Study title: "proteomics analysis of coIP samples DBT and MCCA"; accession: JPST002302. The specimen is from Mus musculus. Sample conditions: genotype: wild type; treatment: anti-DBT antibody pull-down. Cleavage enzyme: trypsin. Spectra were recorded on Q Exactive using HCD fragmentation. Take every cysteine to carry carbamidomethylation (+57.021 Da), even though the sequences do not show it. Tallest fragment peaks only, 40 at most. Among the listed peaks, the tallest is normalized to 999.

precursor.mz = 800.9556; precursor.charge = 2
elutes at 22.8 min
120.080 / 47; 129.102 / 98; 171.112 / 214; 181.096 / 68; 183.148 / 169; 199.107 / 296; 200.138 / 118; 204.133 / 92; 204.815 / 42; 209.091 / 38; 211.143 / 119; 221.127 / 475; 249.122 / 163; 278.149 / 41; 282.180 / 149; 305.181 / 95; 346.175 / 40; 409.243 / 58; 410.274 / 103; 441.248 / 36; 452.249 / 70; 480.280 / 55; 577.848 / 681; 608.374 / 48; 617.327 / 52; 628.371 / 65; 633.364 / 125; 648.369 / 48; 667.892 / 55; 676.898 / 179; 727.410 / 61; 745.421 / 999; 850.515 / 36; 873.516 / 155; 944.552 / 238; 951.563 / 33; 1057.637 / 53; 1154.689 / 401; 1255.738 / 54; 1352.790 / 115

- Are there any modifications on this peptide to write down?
  None to report.

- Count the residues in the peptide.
  Residues: 15.

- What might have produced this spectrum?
    TFPTPIAKPPVFTGK: 0.99

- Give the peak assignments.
  y_2 +GK at 204.133 | y_3 +T at 305.181 | y_4 +F at 452.249 | y_6 +PV at 648.369 | y_7 +P at 745.421 | y_8 +K at 873.516 | y_9 +A at 944.552 | y_10 +I at 1057.637 | y_11 +P at 1154.689 | y_11++ at 577.848 | y_12 +T at 1255.738 | y_12++ at 628.371 | y_13 +P at 1352.790 | y_13++ at 676.898 | b_2 +TF at 249.122 | b_3 +P at 346.175 | y_1-H2O at 129.102 | y_7-H2O at 727.410 | y_13-H2O++ at 667.892 | a_2 at 221.127 | PT-CO internal at 171.112 | PT-H2O internal at 181.096 | PI-CO internal at 183.148 | PT internal at 199.107 | AK internal at 200.138 | PI internal at 211.143 | PIA internal at 282.180 | PTPI internal at 409.243 | PIAK internal at 410.274 | PPVF internal at 441.248 | PTPIA internal at 480.280 | PTPIAK internal at 608.374 | immonium F at 120.080

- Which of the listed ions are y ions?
  y2, y3, y4, y6, y7, y8, y9, y10, y11, y12 and y13.

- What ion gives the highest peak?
  m/z 745.421: y_7, the last 7 residues (PPVFTGK), charge 1+.

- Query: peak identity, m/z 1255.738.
  The peak at m/z 1255.738 is the ion y_12, which here means the last 12 residues (TPIAKPPVFTGK), charge 1+.